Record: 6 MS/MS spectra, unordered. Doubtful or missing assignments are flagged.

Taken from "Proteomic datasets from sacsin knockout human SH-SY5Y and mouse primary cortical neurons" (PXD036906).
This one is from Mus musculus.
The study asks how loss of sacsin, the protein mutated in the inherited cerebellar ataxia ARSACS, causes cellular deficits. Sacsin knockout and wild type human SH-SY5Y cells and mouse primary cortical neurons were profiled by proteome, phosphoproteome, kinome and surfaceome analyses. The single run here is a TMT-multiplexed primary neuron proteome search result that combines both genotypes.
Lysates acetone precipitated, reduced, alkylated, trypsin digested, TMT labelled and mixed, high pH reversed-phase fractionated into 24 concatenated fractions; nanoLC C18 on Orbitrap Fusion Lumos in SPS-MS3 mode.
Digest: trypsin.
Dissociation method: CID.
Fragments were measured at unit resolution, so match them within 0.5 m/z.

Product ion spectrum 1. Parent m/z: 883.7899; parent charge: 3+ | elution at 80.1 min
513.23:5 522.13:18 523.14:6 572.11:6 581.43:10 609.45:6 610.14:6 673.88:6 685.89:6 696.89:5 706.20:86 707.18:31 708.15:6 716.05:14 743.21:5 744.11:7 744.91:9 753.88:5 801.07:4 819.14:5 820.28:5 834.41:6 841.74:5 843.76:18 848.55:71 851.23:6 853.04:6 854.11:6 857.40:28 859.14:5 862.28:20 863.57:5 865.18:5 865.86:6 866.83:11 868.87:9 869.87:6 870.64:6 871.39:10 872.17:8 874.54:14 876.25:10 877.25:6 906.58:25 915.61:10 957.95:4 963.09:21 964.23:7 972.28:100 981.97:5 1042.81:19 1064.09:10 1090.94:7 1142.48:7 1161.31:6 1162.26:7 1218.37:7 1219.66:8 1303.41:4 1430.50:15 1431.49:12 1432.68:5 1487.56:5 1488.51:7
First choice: (+229.16)-LGETLQGTLC(+57.02)GAGPTSGLPSPSYR isolated at M+1
Reliability: secure, 99%
PTMs: a TMT 6/10/11-plex tag on the N-terminus and carbamidomethylation on C10
Share of listed intensity explained: 56%
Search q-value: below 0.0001
Source protein: Lysosomal-trafficking regulator (Lyst, P97412)
Residues the ladder does not order: L1-L5, G7-L9, G11-A12, P14-T15, P19-S20, P21-R24
Peak annotations: y4 522.13, y6 706.20, y7 819.14, y8 876.25, y11 1161.31, y11(2+) 581.43, y12 1218.37, y14(2+) 673.88, y15(2+) 753.88, b5 743.21, b6 871.39, b9 1142.48, b12 1430.50, b12(2+) 716.05, b13 1487.56, b15(2+) 843.76, b17(2+) 915.61, b18(2+) 972.28, b20(2+) 1064.09, y15-H2O 1488.51, b17-H2O(2+) 906.58, b18-H2O(2+) or y9 963.09, y4 iso1 523.14, y6 iso1 707.18, y8 iso1 877.25, b12 iso1 1431.49

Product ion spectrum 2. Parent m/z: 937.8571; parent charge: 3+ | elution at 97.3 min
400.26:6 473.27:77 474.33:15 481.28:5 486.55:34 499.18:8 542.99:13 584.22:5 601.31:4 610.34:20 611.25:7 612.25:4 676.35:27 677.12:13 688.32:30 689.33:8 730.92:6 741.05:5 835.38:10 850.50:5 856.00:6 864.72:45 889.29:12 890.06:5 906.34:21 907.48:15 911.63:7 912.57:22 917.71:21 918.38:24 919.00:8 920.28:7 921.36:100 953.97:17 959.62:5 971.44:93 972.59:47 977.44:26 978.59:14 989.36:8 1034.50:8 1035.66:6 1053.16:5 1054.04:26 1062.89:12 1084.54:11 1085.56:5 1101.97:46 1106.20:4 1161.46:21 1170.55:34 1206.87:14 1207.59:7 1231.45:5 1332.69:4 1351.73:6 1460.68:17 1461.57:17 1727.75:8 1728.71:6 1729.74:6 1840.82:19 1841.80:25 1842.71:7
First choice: ATVQPLPQAAGPSNQPGLLPSVSQPK(+229.16)
Reliability: secure, 99%
PTMs: a TMT 6/10/11-plex tag on K26
Error: +0.0 ppm
Share of listed intensity explained: 85%
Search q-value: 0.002
Source protein: AP2-associated protein kinase 1 (Aak1, Q3UHJ0)
Residues the ladder does not order: A1-Q4, P5-L6, P12-N14, P16-L18, P20-V22, P25-K26
Peak annotations: y2 473.27, y3 601.31, y4 688.32, y7 971.44, y7(2+) 486.55, y8 1084.54, y8(2+) 542.99, y11 1351.73, y11(2+) 676.35, y16(2+) 918.38, y17(2+) 953.97, y18(2+) 989.36, y19(2+) 1053.16, y20(2+) 1101.97, y22(2+) 1206.87, b4 400.26, b6 610.34, b8 835.38, b9 906.34, b10 977.44, b11 1034.50, b14 1332.69, b15 1460.68, b15(2+) 730.92, b18 1727.75, b18(2+) 864.72, b19 1840.82, b19(2+) 921.36, b22(2+) 1062.89, b23(2+) 1106.20, b24(2+) 1170.55, y3-NH3 584.22, y15(2+) or b9-NH3 889.29, b22-H2O(2+) or b22-NH3(2+) 1054.04, y2 iso1 474.33, b6 iso1 611.25, b9 iso1 907.48, y7 iso1 972.59, b10 iso1 978.59, b11 iso1 1035.66, y8 iso1 1085.56, b15 iso1 1461.57, b18 iso1 1728.71, b19 iso1 1841.80

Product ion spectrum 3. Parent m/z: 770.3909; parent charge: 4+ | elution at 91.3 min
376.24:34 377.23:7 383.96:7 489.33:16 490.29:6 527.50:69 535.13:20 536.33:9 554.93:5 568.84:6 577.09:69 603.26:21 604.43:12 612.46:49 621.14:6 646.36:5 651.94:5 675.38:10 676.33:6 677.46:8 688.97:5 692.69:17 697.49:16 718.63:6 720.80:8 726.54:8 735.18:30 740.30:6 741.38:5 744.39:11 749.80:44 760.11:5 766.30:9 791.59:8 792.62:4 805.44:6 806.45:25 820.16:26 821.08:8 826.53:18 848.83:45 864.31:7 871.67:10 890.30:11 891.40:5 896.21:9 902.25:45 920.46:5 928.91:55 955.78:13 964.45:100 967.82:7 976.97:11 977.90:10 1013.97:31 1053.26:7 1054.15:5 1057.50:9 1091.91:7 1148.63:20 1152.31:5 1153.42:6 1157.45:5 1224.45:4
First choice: (+229.16)-AYAPSGNYVAC(+57.02)GGLDNIC(+57.02)SIYNLK(+229.16)
Reliability: secure, 99%
PTMs: a TMT 6/10/11-plex tag on the N-terminus, carbamidomethylation on C11, carbamidomethylation on C18 and a TMT 6/10/11-plex tag on K24
Error: -0.4 ppm
Share of listed intensity explained: 52%
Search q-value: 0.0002
Residues the ladder does not order: A1-A3, P4-N7, L14-D15, C18-I20
Peak annotations: y1 376.24, y2 489.33, y3 603.26, y4 766.30, y9(2+) 677.46, y11(2+) 791.59, y12(2+) 820.16, y13(2+) 848.83, y14(2+) 928.91, y15(2+) 964.45, y16(2+) 1013.97, b3 535.13, b7 890.30, b8 1053.26, b10(2+) 612.46, b12(2+) 720.80, b13(2+) 749.80, b16(2+) 920.46, b17(2+) 976.97, b13-H2O(2+) 740.30, b17-H2O(2+) 967.82, y1 iso1 377.23, y2 iso1 490.29, b3 iso1 536.33, b7 iso1 891.40, b8 iso1 1054.15

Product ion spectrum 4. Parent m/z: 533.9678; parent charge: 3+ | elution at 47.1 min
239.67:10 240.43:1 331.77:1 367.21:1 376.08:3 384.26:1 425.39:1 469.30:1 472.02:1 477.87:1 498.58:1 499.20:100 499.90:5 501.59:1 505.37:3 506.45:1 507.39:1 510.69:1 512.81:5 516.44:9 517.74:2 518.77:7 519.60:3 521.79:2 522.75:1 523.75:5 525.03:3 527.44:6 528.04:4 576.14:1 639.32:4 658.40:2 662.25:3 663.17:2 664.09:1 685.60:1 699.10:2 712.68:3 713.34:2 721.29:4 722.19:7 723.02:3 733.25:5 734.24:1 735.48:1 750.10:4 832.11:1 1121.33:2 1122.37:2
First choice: (+229.16)-GIVYAVSSDRFR isolated at M+1
Reliability: secure, 99%
PTMs: a TMT 6/10/11-plex tag on the N-terminus
Share of listed intensity explained: 53%
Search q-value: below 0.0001
Source protein: Neuronal migration protein doublecortin (Dcx, O88809)
Residues the ladder does not order: G1-V3, Y4-A5, V6-D9
Peak annotations: y3(2+) 239.67, b3 499.20, b5 733.25, b9 1121.33, b10(2+) 639.32, b11(2+) 712.68, b5 iso1 734.24

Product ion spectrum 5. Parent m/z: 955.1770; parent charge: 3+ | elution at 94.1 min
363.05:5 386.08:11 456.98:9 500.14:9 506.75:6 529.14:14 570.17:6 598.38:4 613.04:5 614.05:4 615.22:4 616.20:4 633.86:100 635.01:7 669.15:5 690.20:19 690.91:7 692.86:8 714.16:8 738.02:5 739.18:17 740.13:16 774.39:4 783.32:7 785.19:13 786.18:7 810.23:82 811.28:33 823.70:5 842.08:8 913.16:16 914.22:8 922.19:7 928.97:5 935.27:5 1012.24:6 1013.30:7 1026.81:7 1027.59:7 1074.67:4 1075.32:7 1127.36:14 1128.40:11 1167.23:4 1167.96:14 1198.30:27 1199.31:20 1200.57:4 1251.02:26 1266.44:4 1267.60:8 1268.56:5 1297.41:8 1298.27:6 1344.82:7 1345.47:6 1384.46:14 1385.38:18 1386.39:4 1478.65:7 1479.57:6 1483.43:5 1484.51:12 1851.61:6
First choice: (+229.16)-VAEPLAPC(+57.02)QALVSVADVQATLHGMR isolated at M+1
Reliability: secure, 99%
PTMs: a TMT 6/10/11-plex tag on the N-terminus and carbamidomethylation on C8
Share of listed intensity explained: 75%
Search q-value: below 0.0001
Source protein: Serine/threonine-protein phosphatase 6 regulatory subunit 1 (Ppp6r1, Q7TSI3)
Residues the ladder does not order: A2-E3, P4-L5, P7-A10, G23-R25
Peak annotations: y3 363.05, y4 500.14, y5 613.04, y6 714.16, y7 785.19, y8 913.16, y8(2+) 456.98, y9 1012.24, y9(2+) 506.75, y10 1127.36, y11 1198.30, y12 1297.41, y13 1384.46, y13(2+) 692.86, y14 1483.43, y19(2+) 1026.81, y22(2+) 1167.96, y24(2+) 1267.60, b3 529.14, b5 739.18, b6 810.23, b10 1266.44, b10(2+) 633.86, b11(2+) 690.20, b12 1478.65, b13(2+) 783.32, b22(2+) 1251.02, b13-H2O(2+) 774.39, b14-H2O(2+) 823.70, y7 iso1 786.18, b6 iso1 811.28, y8 iso1 914.22, y10 iso1 1128.40, y11 iso1 1199.31, y12 iso1 1298.27, b12 iso1 1479.57

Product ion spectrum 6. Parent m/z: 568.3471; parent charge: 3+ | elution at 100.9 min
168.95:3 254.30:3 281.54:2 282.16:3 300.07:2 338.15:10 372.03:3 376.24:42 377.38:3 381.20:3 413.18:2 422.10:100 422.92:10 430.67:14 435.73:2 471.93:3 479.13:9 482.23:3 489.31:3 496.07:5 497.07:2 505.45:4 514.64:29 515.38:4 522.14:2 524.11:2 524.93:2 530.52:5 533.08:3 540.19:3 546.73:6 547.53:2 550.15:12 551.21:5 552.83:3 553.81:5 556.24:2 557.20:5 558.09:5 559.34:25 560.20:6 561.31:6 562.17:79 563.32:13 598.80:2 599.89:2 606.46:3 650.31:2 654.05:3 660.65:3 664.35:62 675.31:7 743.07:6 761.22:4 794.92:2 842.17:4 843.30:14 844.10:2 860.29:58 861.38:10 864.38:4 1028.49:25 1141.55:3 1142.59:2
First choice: (+229.16)-W(+31.99)VITVPAIWK(+229.16)
Reliability: favoured, 65%
Next best: (+229.16)-W(+31.99)VLTVPAIWK(+229.16), outside chance, 15%; other, outside chance, 20%
Peak annotations for the first candidate: y1 376.24, y2 562.17, y3 675.31, y3(2+) 338.15, y5 843.30, y5(2+) 422.10, y6(2+) 471.93, y7(2+) 522.14, b4 761.22, b5 860.29, b5(2+) 430.67, b6(2+) 479.13, b7 1028.49, b7(2+) 514.64, b8 1141.55, b9(2+) 664.35, y1 iso1 377.38, y2 iso1 563.32, y5 iso1 844.10, b5 iso1 861.38, b8 iso1 1142.59